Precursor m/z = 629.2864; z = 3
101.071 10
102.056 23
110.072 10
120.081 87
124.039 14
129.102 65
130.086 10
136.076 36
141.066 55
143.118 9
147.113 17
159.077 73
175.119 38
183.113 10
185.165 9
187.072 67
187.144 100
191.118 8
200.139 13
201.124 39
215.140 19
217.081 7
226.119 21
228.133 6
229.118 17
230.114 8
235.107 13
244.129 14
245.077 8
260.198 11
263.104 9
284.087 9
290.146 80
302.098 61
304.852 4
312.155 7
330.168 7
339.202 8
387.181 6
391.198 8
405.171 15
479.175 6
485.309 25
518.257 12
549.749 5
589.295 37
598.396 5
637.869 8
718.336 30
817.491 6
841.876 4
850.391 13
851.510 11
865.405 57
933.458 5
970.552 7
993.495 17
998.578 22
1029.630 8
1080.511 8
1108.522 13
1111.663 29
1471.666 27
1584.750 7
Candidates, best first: {"GEDLTDFDKFEALDDR": "99%"}
Mods: none | Formula: C81H120N20O32 | Mass error: -0.2 ppm | Bond coverage: 12 of 15 | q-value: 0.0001 | Source protein: Serine--tRNA ligase (serS, P37464) | Protein's organism: Bacillus subtilis
Peak annotations: 187.144 LT-CO internal | 120.081 imm. F | 290.146 y2 | 159.077 a2 | 187.072 b2 | 302.098 b3 | 865.405 y7 | 201.124 DL-CO internal | 175.119 y1 | 589.295 y5 | 718.336 y6 | 1471.666 y12 | 102.056 imm. E | 215.140 LT internal | 993.495 y8 | 229.118 DL internal | 405.171 y3 | 244.129 DK internal | 235.107 DF-CO internal | 850.391 y14++ | 1108.522 y9 | 518.257 y4 | 284.087 b3-H2O | 263.104 DF internal | 391.198 FDK internal | 245.077 ED internal | 1584.750 y13 | 217.081 TD internal | 330.168 DLT internal | 312.155 DLT-H2O internal | 479.175 TDFD internal | 841.876 y14-NH3++

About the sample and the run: Sample organism: Bacillus subtilis subsp. subtilis str. 168. Conditions of this sample: strain: 168. The sample was digested using trypsin. Recorded on Q Exactive.